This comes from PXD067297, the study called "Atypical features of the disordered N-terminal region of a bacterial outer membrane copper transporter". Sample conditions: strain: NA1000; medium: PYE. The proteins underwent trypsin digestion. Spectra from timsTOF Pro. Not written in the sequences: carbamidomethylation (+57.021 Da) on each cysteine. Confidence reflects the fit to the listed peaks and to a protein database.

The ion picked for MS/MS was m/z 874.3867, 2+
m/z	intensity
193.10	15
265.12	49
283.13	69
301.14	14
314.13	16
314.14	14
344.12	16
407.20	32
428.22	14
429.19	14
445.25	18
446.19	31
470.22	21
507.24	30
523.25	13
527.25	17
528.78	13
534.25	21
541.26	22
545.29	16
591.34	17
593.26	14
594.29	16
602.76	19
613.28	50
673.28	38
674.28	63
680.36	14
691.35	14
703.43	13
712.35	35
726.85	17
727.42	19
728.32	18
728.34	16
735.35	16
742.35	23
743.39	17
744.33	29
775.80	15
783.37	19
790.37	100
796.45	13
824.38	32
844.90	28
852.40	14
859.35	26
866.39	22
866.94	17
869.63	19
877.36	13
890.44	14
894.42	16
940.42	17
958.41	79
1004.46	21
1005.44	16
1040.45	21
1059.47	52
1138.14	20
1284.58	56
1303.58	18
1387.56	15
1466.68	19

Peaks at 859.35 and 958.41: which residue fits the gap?
Observed 99.06, residue mass 99.07, matched to valine (V).

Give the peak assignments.
265.12 → y2-H2O
283.13 → y2
314.13 → int DPT
344.12 → b3
446.19 → y3
527.25 → y4-H2O
613.28 → int PTDIAD
673.28 → b6
744.33 → b7
790.37 → y7
859.35 → b8
940.42 → b9-H2O
958.41 → b9
1004.46 → y9
1059.47 → b10
1284.58 → b13-H2O
1303.58 → y12

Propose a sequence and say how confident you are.
MDPTDIADVTGSVYTY
Assignment confidence: confident, 99%

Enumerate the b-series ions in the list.
b3, b6, b7, b8, b9 and b10.